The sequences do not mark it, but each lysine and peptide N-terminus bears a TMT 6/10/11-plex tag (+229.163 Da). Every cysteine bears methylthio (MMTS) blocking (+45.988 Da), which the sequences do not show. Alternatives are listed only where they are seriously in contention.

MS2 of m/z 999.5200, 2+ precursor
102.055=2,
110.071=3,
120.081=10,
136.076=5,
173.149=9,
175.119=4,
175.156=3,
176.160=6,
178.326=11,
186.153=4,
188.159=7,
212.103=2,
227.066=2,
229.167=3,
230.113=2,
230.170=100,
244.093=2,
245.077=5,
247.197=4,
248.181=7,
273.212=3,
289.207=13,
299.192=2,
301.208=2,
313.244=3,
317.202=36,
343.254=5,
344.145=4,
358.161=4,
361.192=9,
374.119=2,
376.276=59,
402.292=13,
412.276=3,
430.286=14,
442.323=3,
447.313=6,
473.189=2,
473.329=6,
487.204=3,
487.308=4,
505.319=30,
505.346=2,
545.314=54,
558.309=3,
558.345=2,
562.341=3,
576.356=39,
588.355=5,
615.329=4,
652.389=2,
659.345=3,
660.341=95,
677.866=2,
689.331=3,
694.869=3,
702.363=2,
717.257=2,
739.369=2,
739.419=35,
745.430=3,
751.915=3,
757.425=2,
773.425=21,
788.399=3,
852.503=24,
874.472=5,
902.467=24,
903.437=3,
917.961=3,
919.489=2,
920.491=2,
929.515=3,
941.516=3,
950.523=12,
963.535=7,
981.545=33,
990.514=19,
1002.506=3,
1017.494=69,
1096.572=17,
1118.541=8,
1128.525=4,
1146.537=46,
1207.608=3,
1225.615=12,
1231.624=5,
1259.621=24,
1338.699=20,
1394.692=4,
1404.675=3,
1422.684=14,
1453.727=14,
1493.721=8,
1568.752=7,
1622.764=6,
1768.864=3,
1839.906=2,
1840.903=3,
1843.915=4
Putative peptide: SIDDLEDELYAQ[Deamidated]K
Estimated probability: 99%
Modified residues: deamidation on Q12; Calculated monoisotopic mass: 1997.0247 Da; Matched intensity: 82%; Backbone bonds with an ion: 12 of 12; Order not shown by the fragments: none
Fragment annotation: 230.17: whole tag | 660.34: b4 | 1017.49: b7 | 376.28: y1 | 545.31: b3 | 1146.54: b8 | 576.36: y3 | 317.20: b1 | 739.42: y4 | 981.55: y6 | 505.32: y2 | 902.47: b6 | 1259.62: b9 | 852.50: y5 | 773.43: b5 | 1338.70: y9 | 990.51: p-H2O++ | 1096.57: y7 | 430.29: b2 | 1453.73: y10 | 1422.68: b10 | 289.21: a1 | 402.29: a2 | 1225.62: y8 | 1118.54: a8 | 1493.72: b11 | 963.54: y6-H2O | 1568.75: y11 | 1622.76: b12 | 874.47: a6 | 1231.62: a9 | 136.08: immonium Y | 245.08: int. ED | 1394.69: a10 | 358.16: int. DLE | 487.31: y2-H2O | 1128.53: b8-H2O | 344.15: int. IDD | 1207.61: y8-H2O | 745.43: a5 | 1404.68: b10-H2O | 412.28: b2-H2O | 487.20: int. LEDE | 102.06: immonium E | 374.12: int. EDE | 227.07: int. ED-H2O | 473.19: int. DDLE | 558.35: y3-H2O

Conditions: This one is from Mus musculus. Sample conditions: strain: C57BL/6J; material: quadriceps muscle; extract: TiO2 phosphopeptide enrichment (acetyl-lysine flow-through); sex: male; mixed groups: young, aged, aged + Corylin, pooled reference. Cleavage enzyme: trypsin. Measurements were performed with Orbitrap Fusion Lumos as the instrument.